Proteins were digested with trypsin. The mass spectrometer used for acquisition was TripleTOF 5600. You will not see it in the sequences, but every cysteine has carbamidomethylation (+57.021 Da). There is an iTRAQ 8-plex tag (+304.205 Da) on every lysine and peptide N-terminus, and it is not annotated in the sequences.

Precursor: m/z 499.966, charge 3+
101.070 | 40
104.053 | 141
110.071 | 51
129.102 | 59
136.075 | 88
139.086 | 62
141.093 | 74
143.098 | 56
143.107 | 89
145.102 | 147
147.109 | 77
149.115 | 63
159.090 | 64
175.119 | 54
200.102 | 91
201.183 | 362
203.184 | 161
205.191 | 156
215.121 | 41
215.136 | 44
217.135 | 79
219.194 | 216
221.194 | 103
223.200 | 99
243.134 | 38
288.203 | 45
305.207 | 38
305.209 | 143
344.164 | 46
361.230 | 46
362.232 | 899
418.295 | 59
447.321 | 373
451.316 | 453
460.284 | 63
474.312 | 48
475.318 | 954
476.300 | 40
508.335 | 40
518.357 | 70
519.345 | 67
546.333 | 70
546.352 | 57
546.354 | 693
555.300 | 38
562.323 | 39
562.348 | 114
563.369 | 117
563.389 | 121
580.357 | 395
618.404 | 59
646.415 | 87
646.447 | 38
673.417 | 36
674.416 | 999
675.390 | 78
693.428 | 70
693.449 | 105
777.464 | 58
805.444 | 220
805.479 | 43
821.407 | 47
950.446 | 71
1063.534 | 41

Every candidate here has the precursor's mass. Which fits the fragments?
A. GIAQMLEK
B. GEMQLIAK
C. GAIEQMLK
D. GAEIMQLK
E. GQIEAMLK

Candidate A. Count of matched b and y ions: 8 for A, 2 for B, 4 for C, 4 for D and 2 for E.

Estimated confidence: very strong
Matched peaks: 674.42 b4 | 475.32 b2 | 362.23 b1 | 546.35 b3 | 451.32 y1 | 580.36 y2 | 447.32 a2 | 805.44 b5 | 305.21 tag ion | 104.05 immonium M | 562.35 y2-H2O | 693.45 y3 | 200.10 int. AQ | 646.42 a4 | 518.36 a3 | 215.14 int. LE-CO | 101.07 immonium Q | 243.13 int. LE